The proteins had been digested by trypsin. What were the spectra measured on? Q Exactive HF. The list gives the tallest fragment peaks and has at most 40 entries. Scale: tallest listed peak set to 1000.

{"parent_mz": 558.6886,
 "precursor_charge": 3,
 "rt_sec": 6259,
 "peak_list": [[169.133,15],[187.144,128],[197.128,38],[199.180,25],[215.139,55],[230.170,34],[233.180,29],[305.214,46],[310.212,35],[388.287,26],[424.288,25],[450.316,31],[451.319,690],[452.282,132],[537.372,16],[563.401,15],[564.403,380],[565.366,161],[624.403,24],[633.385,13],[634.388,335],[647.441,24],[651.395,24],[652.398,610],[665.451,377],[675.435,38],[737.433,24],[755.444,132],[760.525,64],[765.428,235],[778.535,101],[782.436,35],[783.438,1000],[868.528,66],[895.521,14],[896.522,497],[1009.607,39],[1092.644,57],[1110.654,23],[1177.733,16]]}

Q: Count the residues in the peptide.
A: Length: 9 residues.

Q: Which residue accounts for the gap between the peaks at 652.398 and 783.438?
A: Taking the difference yields 131.040, in agreement with methionine (M), residue mass 131.040.

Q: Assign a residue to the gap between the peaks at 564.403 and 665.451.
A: The gap equals 101.048 and corresponds to threonine (T), which has a residue mass of 101.048.

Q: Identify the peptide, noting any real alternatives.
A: (tmtpro)-FLSMLLTLK(tmtpro)
Confidence: very strong
Other candidates: none close

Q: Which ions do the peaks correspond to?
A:
  187.144 internal LT-CO
  197.128 internal LT-H2O
  215.139 internal LT
  305.214 intact tag
  424.288 a1
  451.319 y1
  452.282 b1
  537.372 a2
  564.403 y2
  565.366 b2
  624.403 a3
  634.388 b3-H2O
  647.441 y3-H2O
  652.398 b3
  665.451 y3
  755.444 a4
  760.525 y4-H2O
  765.428 b4-H2O
  778.535 y4
  783.438 b4
  868.528 a5
  896.522 b5
  1009.607 b6
  1092.644 b7-H2O
  1110.654 b7

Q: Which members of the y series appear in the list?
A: y1, y2, y3 and y4.

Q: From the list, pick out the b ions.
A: b1, b2, b3, b4, b5, b6 and b7.

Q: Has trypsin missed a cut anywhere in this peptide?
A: No site was missed.

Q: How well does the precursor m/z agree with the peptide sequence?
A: The mass error is -0.4 ppm, as the calculated m/z is 558.6888.